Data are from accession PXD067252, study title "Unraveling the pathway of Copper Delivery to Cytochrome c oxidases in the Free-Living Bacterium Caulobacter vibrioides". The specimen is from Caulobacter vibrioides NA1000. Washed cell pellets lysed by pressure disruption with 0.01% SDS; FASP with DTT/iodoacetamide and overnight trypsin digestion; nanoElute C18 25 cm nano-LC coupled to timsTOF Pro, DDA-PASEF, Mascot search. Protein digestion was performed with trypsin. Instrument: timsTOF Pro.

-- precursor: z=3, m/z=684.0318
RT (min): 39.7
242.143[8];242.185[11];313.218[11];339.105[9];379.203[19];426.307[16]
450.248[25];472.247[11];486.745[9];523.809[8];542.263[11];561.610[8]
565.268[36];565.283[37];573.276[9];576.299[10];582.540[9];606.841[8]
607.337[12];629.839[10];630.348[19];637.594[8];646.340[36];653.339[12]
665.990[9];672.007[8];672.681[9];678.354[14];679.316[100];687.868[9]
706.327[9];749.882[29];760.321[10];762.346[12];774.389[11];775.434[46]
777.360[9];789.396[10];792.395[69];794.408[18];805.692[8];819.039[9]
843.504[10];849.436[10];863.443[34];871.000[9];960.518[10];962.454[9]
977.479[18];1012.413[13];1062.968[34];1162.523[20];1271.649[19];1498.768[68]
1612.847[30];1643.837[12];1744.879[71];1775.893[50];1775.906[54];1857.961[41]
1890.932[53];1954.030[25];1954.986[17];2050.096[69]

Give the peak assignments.
242.185 is b2+, 313.218 is b3+, 379.203 is y3+, 426.307 is b4+, 450.248 is y4+, 565.268 is y5+, 573.276 is y11-NH3++, 629.839 is b12++, 678.354 is prec-NH3+++, 679.316 is y6+, 774.389 is y7-H2O+, 775.434 is b7+, 792.395 is y7+, 863.443 is y8+, 977.479 is y9+, 1857.961 is b18-H2O+

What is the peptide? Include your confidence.
LKALGYELGQNALNDAFGR
Confidence: very high

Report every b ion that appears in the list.
b2, b3, b4, b7 and b12.